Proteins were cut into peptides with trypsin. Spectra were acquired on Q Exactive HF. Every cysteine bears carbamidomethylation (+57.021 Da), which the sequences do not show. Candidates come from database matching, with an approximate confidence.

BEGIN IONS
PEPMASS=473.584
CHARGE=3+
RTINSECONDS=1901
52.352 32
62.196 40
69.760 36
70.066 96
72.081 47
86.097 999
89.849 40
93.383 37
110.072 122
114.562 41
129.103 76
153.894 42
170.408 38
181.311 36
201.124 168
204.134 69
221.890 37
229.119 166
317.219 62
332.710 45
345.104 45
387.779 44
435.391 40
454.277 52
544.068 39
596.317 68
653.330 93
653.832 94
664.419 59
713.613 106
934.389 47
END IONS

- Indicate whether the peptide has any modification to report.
  No.

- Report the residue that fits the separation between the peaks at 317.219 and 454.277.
  The residue mass of histidine (H) is 137.059, which matches the gap of 137.058.

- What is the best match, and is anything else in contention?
  #1 LDNSHSTPLHLGK [0.99]

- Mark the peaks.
  70.066 imm(P), 86.097 imm(L/I), 110.072 imm(H), 129.103 y1-18, 201.124 a2, 204.134 y2, 229.119 b2, 317.219 y3, 332.710 y6(2+), 454.277 y4, 653.330 y12(2+), 653.832 y12(2+)+i, 664.419 y6

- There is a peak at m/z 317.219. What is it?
  m/z 317.219 corresponds to y3, i.e. the last 3 residues (LGK), charge 1+.